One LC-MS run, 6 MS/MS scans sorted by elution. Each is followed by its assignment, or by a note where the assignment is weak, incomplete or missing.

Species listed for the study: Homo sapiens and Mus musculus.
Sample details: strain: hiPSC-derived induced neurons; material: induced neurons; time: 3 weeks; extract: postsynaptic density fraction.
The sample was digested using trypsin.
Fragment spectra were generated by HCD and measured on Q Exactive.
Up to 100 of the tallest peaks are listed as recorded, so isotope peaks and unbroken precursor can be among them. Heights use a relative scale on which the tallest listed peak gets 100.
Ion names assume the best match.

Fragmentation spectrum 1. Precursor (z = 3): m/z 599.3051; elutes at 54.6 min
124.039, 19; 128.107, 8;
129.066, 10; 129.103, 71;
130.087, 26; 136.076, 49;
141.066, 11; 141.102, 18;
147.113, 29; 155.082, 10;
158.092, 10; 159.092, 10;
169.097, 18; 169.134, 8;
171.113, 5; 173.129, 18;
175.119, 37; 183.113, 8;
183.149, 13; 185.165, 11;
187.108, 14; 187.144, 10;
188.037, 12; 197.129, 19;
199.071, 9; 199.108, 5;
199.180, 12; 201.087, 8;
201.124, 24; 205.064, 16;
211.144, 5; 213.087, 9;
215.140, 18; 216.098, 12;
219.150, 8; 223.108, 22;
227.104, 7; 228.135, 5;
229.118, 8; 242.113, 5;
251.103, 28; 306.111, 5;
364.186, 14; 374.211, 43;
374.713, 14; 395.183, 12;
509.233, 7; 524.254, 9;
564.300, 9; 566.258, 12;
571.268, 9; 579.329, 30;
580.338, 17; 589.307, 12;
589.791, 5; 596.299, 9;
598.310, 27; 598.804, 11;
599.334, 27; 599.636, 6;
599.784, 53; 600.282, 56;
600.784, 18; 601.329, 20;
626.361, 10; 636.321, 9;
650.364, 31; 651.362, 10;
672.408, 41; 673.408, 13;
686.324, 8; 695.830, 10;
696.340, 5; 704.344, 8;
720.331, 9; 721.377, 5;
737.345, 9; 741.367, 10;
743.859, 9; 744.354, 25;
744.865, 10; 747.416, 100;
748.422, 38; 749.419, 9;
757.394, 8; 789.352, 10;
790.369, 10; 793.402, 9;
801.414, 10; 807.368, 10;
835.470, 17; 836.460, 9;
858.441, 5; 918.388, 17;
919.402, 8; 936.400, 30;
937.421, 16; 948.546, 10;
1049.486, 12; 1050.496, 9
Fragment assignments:
128.107  a1
136.076  Y immonium
158.092  y1-NH3
175.119  y1
215.140  a2
242.113  internal-PGS
374.211  y7^2
374.713  y7^2 13C
395.183  b8-H2O^2
509.233  b4
566.258  b5
579.329  y5
650.364  y6
651.362  y6 13C
720.331  b7
747.416  y7
748.422  y7 13C
749.419  y7 13C2
789.352  b8-H2O
807.368  b8
918.388  b9-H2O
936.400  b9
1049.486  b10
1050.496  b10 13C
Peptide candidates:
1. (+42.01)-LSHEGPGSELPAGALYR (prob. 0.40)
2. none of these (prob. 0.60)

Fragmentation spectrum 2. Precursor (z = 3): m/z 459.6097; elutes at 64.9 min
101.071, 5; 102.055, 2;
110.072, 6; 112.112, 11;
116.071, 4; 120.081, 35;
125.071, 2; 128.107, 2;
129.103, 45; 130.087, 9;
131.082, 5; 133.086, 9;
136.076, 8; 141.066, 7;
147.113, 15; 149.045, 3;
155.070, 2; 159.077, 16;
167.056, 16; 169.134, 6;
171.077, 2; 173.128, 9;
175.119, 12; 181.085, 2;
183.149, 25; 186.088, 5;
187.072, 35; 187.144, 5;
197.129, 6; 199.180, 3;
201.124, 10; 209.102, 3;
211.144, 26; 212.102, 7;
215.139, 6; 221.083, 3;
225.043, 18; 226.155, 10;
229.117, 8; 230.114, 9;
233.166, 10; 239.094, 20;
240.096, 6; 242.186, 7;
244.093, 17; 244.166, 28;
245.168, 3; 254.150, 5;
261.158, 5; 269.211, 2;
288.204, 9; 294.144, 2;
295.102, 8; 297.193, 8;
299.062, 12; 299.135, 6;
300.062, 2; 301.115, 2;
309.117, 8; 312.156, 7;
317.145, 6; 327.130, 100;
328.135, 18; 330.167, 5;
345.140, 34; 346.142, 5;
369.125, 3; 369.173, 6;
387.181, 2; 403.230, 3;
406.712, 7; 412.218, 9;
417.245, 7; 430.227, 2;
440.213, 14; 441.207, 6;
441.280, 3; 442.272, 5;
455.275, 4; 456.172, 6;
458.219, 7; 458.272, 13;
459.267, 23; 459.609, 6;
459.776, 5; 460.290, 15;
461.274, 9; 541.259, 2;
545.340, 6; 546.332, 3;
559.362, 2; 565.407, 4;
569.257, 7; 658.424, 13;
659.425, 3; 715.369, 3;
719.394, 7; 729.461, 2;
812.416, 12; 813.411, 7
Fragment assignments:
101.071  Q immonium
112.112  a1
129.103  y1-H2O
130.087  y1-NH3
147.113  y1
183.149  a2
211.144  b2
226.155  y2-H2O
244.166  y2
245.168  y2 13C
406.712  y7^2
459.609  parent^3
565.407  b5
715.369  y6
812.416  y7
Peptide candidates:
1. (+26.02)-LAIKLPDDQIPK (prob. 0.85)
2. none of these (prob. 0.15)

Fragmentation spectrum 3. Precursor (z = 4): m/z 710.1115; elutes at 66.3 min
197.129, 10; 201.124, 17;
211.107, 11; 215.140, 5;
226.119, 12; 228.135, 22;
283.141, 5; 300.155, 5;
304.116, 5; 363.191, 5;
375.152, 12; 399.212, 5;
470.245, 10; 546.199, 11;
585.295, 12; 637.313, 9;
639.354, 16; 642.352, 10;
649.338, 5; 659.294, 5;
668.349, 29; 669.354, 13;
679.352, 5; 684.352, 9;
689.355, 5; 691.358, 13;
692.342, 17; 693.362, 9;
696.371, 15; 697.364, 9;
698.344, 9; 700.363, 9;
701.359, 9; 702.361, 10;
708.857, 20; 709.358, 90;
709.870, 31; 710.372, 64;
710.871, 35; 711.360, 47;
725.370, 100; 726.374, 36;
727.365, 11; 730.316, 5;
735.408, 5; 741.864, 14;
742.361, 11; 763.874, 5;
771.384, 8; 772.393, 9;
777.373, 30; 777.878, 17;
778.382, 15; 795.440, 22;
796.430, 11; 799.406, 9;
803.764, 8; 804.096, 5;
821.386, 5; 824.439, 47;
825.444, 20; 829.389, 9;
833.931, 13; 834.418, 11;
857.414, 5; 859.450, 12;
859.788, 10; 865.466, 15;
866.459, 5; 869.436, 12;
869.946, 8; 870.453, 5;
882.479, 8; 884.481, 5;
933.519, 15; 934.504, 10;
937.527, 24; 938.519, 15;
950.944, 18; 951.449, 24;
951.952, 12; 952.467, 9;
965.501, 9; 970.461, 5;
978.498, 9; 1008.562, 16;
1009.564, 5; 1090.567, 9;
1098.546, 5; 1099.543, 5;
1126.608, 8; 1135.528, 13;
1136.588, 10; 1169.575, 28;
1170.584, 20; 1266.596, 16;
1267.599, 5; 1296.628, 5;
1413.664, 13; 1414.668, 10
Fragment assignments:
201.124  internal-VT
226.119  b2-H2O
228.135  internal-GLG
283.141  internal-PQG
300.155  internal-DAI
304.116  internal-TSD
363.191  y7^2
375.152  internal-TSDA
399.212  y3
470.245  y4
585.295  b12^2
639.354  b6
668.349  y6
669.354  y6 13C
679.352  b7-NH3
684.352  y13^2
696.371  b7
725.370  y7
726.374  y7 13C
741.864  y14^2
742.361  y14^2 13C
777.373  y15^2
777.878  y15^2 13C
778.382  y15^2 13C2
795.440  b8
824.439  y8
825.444  y8 13C
833.931  y16^2
869.436  y17^2
937.527  y9
965.501  b10-H2O
970.461  y19^2
1008.562  y10
1009.564  y10 13C
1098.546  b11
1099.543  b11 13C
1169.575  b12
1170.584  b12 13C
1296.628  y12
Peptide candidates:
1. KDPQGLGVTSDAIADAC(+57.02)QALVGPTAHSR isolated at M+2 (prob. 0.99)

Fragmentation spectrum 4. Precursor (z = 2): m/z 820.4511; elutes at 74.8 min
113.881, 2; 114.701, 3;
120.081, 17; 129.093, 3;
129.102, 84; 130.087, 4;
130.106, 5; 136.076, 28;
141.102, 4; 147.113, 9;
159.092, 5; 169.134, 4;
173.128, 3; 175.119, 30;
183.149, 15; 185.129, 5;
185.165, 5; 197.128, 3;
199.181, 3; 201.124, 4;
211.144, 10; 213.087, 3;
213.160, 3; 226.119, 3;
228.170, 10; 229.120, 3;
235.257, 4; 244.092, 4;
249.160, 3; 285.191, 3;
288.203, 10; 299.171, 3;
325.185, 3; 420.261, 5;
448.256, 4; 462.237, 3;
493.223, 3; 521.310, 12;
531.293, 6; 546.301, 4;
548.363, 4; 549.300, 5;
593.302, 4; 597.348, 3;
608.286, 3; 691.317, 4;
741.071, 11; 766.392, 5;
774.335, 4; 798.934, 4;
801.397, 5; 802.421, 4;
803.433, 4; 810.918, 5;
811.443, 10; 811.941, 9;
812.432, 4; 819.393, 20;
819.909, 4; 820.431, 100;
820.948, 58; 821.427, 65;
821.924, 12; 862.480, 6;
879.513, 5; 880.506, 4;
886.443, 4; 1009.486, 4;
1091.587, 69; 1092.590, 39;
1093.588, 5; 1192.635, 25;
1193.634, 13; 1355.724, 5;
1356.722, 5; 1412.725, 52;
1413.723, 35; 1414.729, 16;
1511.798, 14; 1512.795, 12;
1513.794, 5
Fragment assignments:
120.081  F immonium
136.076  Y immonium
159.092  W immonium
175.119  y1
211.144  b2-NH3
213.087  internal-PD
228.170  b2
285.191  b3
288.203  y2
420.261  a4
448.256  b4
521.310  a5
531.293  b5-H2O
546.301  y8^2
548.363  y4
549.300  b5
811.443  parent-H2O^2
811.941  parent-H2O^2 13C
862.480  y6-NH3
879.513  y6
1091.587  y8
1092.590  y8 13C
1093.588  y8 13C2
1192.635  y9
1193.634  y9 13C
1355.724  y10
1356.722  y10 13C
1412.725  y11
1413.723  y11 13C
1414.729  y11 13C2
1511.798  y12
1512.795  y12 13C
1513.794  y12 13C2
Peptide candidates:
1. KVGYTPDW(+31.99)IFLLR (prob. 0.85)
2. none of these (prob. 0.15)

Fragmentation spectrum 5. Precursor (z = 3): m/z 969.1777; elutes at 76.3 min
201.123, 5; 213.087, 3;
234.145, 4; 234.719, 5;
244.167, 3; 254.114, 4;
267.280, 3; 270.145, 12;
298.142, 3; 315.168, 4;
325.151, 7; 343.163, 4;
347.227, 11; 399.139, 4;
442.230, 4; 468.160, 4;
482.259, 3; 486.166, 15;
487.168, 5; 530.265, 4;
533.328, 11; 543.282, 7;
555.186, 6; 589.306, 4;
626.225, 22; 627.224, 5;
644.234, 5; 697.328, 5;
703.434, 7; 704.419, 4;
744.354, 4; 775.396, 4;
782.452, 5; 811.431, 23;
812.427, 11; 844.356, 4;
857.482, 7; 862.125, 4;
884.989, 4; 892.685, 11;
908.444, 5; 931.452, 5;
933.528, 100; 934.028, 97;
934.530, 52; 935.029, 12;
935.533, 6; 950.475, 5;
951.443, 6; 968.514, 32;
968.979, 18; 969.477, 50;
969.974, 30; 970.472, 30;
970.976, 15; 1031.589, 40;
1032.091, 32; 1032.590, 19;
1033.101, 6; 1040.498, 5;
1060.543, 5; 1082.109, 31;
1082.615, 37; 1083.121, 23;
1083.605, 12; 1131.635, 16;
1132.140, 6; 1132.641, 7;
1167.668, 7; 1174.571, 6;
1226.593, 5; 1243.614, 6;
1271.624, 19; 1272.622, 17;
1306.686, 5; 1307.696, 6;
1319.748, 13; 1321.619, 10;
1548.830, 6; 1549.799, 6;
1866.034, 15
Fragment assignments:
201.123  internal-VT
315.168  internal-LGSG
343.163  internal-SAPS
399.139  b4
442.230  internal-PSSAV
468.160  b5-H2O
486.166  b5
487.168  b5 13C
555.186  b6-H2O
626.225  b7-H2O
627.224  b7-H2O 13C
644.234  b7
844.356  b9
857.482  y8
884.989  y18^2
933.528  y19^2
934.028  y19^2 13C
934.530  y19^2 13C2
935.029  y19^2 13C3
1031.589  y21^2
1032.091  y21^2 13C
1032.590  y21^2 13C2
1082.109  y22^2
1082.615  y22^2 13C
1083.121  y22^2 13C2
1131.635  y23^2
1132.140  y23^2 13C
1132.641  y23^2 13C2
1866.034  y19
Peptide candidates:
1. C(+39.99)SAPSSAVTPVPPASLLGSGTKPQVGLTSR (prob. 0.35)
2. none of these (prob. 0.65)

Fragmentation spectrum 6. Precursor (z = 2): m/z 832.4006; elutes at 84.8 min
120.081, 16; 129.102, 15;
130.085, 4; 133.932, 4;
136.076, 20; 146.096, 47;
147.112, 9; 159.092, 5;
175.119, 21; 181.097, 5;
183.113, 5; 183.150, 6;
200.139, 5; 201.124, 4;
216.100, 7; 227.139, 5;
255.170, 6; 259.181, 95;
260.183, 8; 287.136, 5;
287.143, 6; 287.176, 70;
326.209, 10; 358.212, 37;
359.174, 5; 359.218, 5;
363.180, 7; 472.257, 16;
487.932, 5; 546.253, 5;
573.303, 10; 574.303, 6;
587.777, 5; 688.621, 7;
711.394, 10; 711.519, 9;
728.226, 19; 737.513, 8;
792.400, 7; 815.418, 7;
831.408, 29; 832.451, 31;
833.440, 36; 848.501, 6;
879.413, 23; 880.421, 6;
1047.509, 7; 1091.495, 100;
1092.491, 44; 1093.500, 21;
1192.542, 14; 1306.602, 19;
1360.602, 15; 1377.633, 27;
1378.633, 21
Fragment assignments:
120.081  F immonium
175.119  y1
216.100  internal-NT
259.181  a2
260.183  a2 13C
287.136  internal-ANT
287.176  b2
358.212  b3
359.218  b3 13C
363.180  y3
472.257  b4
546.253  y10^2
573.303  b5
574.303  b5 13C
587.777  y11-H2O^2
792.400  y7
879.413  y8
880.421  y8 13C
1091.495  y10
1092.491  y10 13C
1093.500  y10 13C2
1192.542  y11
1306.602  y12
1360.602  y13-NH3
1377.633  y13
1378.633  y13 13C
Peptide candidates:
1. (+26.02)-IFANTPDSGC(+57.02)VLGMR (prob. 0.85)
2. none of these (prob. 0.15)